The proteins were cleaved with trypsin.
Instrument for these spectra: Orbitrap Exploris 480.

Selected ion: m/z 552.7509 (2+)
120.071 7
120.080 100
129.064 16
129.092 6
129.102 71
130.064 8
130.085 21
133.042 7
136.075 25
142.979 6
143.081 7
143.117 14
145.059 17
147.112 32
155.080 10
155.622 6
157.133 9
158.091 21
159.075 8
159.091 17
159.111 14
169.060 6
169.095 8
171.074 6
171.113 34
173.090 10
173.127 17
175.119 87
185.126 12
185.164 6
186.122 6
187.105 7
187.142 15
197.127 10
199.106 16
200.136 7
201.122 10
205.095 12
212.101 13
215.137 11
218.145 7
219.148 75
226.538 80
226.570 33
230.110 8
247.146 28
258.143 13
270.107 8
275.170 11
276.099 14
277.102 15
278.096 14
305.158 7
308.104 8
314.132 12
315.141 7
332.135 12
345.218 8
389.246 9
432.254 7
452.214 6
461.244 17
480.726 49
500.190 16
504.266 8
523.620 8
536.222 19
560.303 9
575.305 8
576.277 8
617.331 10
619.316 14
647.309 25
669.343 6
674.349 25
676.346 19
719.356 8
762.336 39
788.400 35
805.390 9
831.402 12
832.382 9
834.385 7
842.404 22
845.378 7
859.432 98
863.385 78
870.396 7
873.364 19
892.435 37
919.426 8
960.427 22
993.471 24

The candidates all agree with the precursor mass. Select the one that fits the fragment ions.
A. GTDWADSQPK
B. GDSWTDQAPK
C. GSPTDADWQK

C

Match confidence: confident
What each peak is:
y1-H2O 129.10
y1-NH3 130.09
b2 145.06
y1 147.11
imm(W) 159.09
y2-NH3 258.14
y2 275.17
internal PTD 314.13
y3 461.24
y8++ 480.73
y4 576.28
y5 647.31
y6 762.34
y7-H2O 845.38
y7 863.39
y8 960.43